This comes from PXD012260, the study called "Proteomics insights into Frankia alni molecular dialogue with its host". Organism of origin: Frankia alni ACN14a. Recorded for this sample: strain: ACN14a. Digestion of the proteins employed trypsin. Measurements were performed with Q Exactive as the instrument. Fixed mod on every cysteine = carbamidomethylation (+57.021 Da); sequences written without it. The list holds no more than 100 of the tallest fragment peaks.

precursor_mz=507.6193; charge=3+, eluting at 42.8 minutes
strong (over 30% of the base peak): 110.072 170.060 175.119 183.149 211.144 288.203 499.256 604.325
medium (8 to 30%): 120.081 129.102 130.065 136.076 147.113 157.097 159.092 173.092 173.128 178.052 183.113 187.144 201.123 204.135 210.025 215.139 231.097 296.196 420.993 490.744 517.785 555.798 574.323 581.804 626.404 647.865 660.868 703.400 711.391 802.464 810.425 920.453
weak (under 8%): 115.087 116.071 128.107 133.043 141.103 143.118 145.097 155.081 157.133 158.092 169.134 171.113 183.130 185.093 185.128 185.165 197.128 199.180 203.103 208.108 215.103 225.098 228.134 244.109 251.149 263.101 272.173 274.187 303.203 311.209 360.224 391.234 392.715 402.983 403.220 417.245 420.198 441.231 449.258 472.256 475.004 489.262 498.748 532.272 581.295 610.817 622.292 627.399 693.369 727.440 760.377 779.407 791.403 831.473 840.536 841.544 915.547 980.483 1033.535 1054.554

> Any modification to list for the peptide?
No, none to report.

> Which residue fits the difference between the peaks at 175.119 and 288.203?
With a residue mass of 113.084, leucine or isoleucine (L/I) matches the gap of 113.084.

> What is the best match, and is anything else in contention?
VTLPLPPRDDEIR
Reliability: near certain

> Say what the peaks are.
  175.119 y1
  288.203 y2
  417.245 y3
  532.272 y4
  499.256 y8++
  555.798 y9++
  604.325 y10++
  403.220 y10+++
  660.868 y11++
  711.391 y12++
  201.123 b2
  158.092 y1-NH3
  980.483 y8-NH3
  490.744 y8-NH3++
  183.113 b2-H2O
  296.196 b3-H2O
  173.128 a2
Probably mixed in: PLVTLEGVGK [z=2] - y1 147.113, y2 204.135, b2 211.144, y3 303.203, y4 360.224, y7 703.400, y8 802.464, y9 915.547